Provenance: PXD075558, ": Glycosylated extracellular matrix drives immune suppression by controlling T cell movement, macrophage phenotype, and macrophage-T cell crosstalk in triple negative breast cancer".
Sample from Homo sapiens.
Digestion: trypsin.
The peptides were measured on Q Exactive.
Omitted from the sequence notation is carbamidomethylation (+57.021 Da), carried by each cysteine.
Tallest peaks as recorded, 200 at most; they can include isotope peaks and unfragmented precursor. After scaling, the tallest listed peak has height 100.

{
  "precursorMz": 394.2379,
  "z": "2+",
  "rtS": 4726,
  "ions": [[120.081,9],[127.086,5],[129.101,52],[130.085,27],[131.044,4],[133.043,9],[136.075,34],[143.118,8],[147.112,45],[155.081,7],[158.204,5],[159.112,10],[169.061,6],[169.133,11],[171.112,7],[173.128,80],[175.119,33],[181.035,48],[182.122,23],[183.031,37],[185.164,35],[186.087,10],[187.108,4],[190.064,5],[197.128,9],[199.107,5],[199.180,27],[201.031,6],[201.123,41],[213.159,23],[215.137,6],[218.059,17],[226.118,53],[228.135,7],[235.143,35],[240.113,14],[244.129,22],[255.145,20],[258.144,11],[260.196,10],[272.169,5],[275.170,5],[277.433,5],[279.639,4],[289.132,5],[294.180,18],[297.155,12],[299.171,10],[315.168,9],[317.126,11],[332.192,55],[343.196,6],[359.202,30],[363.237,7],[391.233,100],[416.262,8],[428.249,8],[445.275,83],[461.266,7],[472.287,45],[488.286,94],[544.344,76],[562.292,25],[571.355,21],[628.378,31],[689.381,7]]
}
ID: (carb)-SLVLGQK, probability 90%
Mods: carbamylation on the N-terminus | Precursor mass error: +1.6 ppm | Bond coverage: 6 of 6 | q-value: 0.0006 | Species: Homo sapiens | Measured neutral mass: 786.461 Da | Order taken from the database: none
Explained peaks: 129.101: y1-H2O | 130.085: y1-NH3 | 131.044: b1 | 147.112: y1 | 226.118: b2-H2O | 244.129: b2 | 258.144: y2-NH3 | 275.170: y2 | 299.171: int. LGQ | 315.168: y3-NH3 | 332.192: y3 | 343.196: b3 | 428.249: y4-NH3 | 445.275: y4 | 544.344: y5